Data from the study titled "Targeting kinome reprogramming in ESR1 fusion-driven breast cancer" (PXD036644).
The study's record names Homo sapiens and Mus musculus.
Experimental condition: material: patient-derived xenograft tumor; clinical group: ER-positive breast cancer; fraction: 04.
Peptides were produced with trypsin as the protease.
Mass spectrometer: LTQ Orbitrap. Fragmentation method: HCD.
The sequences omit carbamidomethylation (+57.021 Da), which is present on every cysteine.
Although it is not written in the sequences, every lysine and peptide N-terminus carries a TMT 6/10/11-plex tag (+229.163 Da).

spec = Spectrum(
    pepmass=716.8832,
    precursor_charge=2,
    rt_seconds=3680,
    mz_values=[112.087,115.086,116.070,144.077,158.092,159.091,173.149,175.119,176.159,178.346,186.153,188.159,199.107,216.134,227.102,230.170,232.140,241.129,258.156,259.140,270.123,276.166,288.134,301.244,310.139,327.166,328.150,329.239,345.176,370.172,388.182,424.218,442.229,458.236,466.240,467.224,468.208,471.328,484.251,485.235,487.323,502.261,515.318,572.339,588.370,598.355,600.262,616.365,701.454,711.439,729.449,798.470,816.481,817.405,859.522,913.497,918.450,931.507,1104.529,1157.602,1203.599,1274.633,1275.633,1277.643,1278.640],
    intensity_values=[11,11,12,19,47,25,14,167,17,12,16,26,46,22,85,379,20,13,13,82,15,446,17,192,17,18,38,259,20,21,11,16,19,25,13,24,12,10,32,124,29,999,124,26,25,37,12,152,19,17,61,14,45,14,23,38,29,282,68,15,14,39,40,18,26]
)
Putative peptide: VWTLSDPETR (confidence 99%)
Calculated mass: 1431.7561 Da; Intensity explained: 88%; Backbone bonds with an ion: 8 of 9; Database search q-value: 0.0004; Residues whose order the peaks leave open: P7-E8
Annotated peaks:
- y4, 502.261
- y2, 276.166
- whole tag, 230.170
- b6, 931.507
- b1, 329.239
- a1, 301.244
- y1, 175.119
- b3, 616.365
- b2, 515.318
- y4-NH3, 485.235
- int(PE), 227.102
- y2-NH3, 259.140
- y9, 1104.529
- b4, 729.449
- y1-NH3, 158.092
- int(PE-CO), 199.107
- b5, 816.481
- int(PET), 328.150
- b6-H2O, 913.497
- b3-H2O, 598.355
- y4-H2O, 484.251
- a2, 487.323
- y8, 918.450
- imm W, 159.091
- a3, 588.370
- a4, 701.454
- b4-H2O, 711.439
- int(PET-H2O), 310.139
- int(WT), 288.134
- b8, 1157.602
- int(WT-H2O), 270.123
- b5-H2O, 798.470
- y7, 817.405
- y2-H2O, 258.156
- y5-NH3, 600.262
- imm R-NH3, 112.087
- y3-NH3, 388.182